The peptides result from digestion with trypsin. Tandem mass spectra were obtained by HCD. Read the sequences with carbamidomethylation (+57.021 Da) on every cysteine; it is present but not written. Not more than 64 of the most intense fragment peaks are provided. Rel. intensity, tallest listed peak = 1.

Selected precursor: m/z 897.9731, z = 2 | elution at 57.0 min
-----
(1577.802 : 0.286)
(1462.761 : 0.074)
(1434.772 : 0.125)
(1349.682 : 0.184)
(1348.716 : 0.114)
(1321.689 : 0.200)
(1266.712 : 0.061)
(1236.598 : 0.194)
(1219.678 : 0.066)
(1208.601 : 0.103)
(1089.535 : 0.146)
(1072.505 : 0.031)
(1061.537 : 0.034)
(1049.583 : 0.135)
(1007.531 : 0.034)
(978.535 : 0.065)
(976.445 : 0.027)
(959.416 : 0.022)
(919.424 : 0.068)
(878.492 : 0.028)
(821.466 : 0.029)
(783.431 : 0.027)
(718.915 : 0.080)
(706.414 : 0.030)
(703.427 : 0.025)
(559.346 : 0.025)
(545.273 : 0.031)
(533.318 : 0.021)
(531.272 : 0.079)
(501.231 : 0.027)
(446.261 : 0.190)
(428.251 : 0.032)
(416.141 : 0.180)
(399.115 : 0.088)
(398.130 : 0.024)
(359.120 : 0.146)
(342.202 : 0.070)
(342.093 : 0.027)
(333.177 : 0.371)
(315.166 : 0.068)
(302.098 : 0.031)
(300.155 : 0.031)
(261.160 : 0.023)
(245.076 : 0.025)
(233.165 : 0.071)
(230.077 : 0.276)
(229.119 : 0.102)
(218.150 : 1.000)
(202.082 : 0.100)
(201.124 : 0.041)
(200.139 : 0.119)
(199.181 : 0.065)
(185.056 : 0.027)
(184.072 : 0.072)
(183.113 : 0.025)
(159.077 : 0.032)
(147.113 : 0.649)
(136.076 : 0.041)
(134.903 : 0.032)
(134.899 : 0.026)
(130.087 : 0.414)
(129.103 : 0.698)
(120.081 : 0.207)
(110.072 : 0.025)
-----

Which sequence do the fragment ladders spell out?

Precursor m/z 897.9731, charge 2+, neutral mass 1793.932 Da.

y series | from C-terminus | start H2O + H+ (19.018):
y1 147.113: +128.095 = K
y2 218.150: +71.037 = A
y3 333.177: +115.027 = D
y4 446.261: +113.084 = L/I
y5 559.346: +113.085 = L/I
y6 706.414: +147.068 = F
y(n) 1266.712: +560.298 = an unassigned stretch
Last y -> MH+ (whole peptide): 528.23 = an unassigned stretch

The b ions, taken from the N-terminus, build up from a proton (1.007):
b2 230.077: +229.070 = a gap that could be D + N
b3 359.120: +129.043 = E
b4 416.141: +57.021 = G
b(n) 919.424: +503.283 = an unassigned stretch
b(n) 976.445: +57.021 = G
b(n) 1089.535: +113.090 = L/I
b(n) 1236.598: +147.063 = F
b(n) 1349.682: +113.084 = L/I
b(n) 1462.761: +113.079 = L/I
b(n) 1577.802: +115.041 = D
How far from the last b ion to MH+ minus water? 199.13 = a gap that could be A + K

Across the two ladders, b 416.141 to the complement of y 1266.712: 113.09 = L/I
Across the two ladders, b 919.424 to the complement of y 1266.712: 390.19 = an unassigned stretch

These singly charged ions give only part of the sequence: (229.070 Da)EGL(390.19 Da)GLFLLDAK. Mass does not tell L from I, so L stands for either.

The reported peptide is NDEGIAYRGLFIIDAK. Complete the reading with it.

ND accounts for the 229.070 gap (calc. 229.070).
AYR accounts for the 390.19 gap (calc. 390.202).
Whole peptide: calculated 1793.931 Da, measured 1793.932.

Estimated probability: 0.95
Explained peaks: 120.081 [imm(F)] | 129.103 [y1-H2O] | 130.087 [y1-NH3] | 136.076 [imm(Y)] | 147.113 [y1] | 200.139 [y2-H2O] | 201.124 [y2-NH3] | 202.082 [a2] | 218.150 [y2] | 229.119 [int. ID] | 230.077 [b2] | 233.165 [int. LF-CO] | 245.076 [int. DE] | 261.160 [int. LF] | 300.155 [int. EGI] | 302.098 [int. DEG] | 315.166 [y3-H2O] | 333.177 [y3] | 342.093 [b3-NH3] | 342.202 [int. IID] | 359.120 [b3] | 398.130 [b4-H2O] | 399.115 [b4-NH3] | 416.141 [b4] | 428.251 [y4-H2O] | 446.261 [y4] | 545.273 [b10++] | 559.346 [y5] | 706.414 [y6] | 718.915 [y13++] | 783.431 [y14++] | 919.424 [b8] | 959.416 [b9-NH3] | 976.445 [b9] | 1061.537 [a10] | 1072.505 [b10-NH3] | 1089.535 [b10] | 1208.601 [a11] | 1236.598 [b11] | 1266.712 [y11] | 1321.689 [a12] | 1349.682 [b12] | 1434.772 [a13] | 1462.761 [b13] | 1577.802 [b14]